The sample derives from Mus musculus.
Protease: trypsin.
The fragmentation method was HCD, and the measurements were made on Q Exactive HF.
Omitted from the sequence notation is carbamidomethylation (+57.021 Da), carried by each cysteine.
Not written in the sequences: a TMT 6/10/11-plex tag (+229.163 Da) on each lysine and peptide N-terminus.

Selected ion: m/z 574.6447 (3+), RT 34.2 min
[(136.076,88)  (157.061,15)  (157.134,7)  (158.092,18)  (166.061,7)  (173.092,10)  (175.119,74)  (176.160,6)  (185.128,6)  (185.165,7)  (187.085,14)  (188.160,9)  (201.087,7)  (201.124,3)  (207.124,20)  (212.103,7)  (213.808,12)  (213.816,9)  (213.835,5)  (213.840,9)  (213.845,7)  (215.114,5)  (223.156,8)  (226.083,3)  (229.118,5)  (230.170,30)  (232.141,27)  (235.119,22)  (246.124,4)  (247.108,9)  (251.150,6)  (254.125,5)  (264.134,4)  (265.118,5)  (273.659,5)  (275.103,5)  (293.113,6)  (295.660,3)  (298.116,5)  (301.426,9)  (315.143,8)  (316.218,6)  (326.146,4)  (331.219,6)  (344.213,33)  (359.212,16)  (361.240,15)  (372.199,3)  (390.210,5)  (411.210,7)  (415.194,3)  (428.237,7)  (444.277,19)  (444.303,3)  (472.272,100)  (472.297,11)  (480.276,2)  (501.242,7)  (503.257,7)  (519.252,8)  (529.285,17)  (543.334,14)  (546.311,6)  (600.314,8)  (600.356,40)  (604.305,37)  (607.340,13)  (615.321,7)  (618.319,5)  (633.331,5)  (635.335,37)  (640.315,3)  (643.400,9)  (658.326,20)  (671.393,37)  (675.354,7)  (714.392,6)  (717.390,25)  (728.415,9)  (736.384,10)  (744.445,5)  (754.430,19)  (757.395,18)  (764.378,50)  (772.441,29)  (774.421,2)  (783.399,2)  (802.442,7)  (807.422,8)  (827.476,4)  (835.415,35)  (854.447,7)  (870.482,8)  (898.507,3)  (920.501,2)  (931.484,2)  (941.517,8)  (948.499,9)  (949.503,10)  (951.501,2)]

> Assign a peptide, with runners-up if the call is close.
#1 NQYEALVETNRR (99%)

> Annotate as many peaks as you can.
- 136.076: Y immonium
- 157.134: internal-AL-CO
- 158.092: y1-NH3
- 173.092: internal-EA-CO
- 175.119: y1
- 185.128: internal-AL
- 201.087: internal-EA
- 201.124: internal-VE-CO
- 229.118: internal-VE
- 230.170: cleaved tag
- 265.118: internal-YE-CO
- 273.659: y4^2
- 275.103: internal-YE-H2O
- 293.113: internal-YE
- 316.218: a1
- 331.219: y2
- 344.213: b1
- 372.199: internal-TNR
- 428.237: y3-NH3
- 444.277: a2
- 472.272: b2
- 501.242: internal-ETNR
- 529.285: y4-NH3
- 546.311: y4
- 607.340: a3
- 635.335: b3
- 658.326: y5-NH3
- 675.354: y5
- 736.384: a4
- 757.395: y6-NH3
- 764.378: b4
- 774.421: y6
- 807.422: a5
- 835.415: b5
- 870.482: y7-NH3
- 920.501: a6
- 941.517: y8-NH3
- 948.499: b6
- 949.503: b6 iso1
Probably co-isolated: EIAGATPHITAAEGR (3+, m/z 574.98): y2 232.141, b2 472.297, y5 503.257, b3 543.334, b4 600.356, y6 604.305, b5 671.393, y7 717.390, b6 772.441, y8 854.447, y9 951.501